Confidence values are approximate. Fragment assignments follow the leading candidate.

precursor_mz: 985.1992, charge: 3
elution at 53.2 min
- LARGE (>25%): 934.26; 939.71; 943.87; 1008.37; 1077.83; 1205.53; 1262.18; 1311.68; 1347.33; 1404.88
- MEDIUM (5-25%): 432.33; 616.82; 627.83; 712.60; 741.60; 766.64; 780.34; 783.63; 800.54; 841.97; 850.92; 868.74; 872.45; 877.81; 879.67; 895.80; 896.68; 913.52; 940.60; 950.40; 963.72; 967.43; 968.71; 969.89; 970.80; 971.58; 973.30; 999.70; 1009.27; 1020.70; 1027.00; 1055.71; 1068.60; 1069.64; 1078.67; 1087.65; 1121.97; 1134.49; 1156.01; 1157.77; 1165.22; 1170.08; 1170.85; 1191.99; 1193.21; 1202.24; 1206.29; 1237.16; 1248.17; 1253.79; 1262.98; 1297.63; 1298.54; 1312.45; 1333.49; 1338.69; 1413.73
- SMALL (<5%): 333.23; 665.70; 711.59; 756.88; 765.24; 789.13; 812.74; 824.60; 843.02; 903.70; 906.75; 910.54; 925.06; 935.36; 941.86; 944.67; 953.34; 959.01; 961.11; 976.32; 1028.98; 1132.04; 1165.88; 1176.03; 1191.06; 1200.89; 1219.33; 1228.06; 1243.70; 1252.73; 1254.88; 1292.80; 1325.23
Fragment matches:
y3 +ADK 333.23
y4 +V 432.33
y8 800.54
y11 +ATD 1087.65
y16^2 850.92
y18^2 +AN 943.87
y19^2 +E 1008.37
y25^3 913.52
b6 711.59
b7 +I 824.60
b8 +D 939.71
b9 +E 1068.60
b11 +AN 1253.79
b16^2 934.26
b17^2 +A 969.89
b19^2 +TD 1077.83
b20^2 +I 1134.49
b22^2 +AA 1205.53
b24^2 +LV 1311.68
y11-H2O 1069.64
b8 iso1 940.60
b11 iso1 1254.88
Best match: TNRLIIIDEANPRC(+57.02)SIATDIAALVADK (possible, 50%) / TNRLIIIDEANPRC(+57.02)SIATDIAAIVADK (possible, 50%)
The sequence fits with Ile and with Leu.
Precursor neutral mass: 2952.576 Da

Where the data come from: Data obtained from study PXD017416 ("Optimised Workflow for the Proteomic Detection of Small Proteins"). Organism: Bacillus subtilis subsp. subtilis str. 168. Conditions of this sample: strain: 168 trp+; material: cells (intracellular proteins); extract: Lys-C digest; method: LTQ Orbitrap Elite, CID. Tandem mass spectra were obtained by CID. MS2 resolution: low (0.5 m/z tolerance).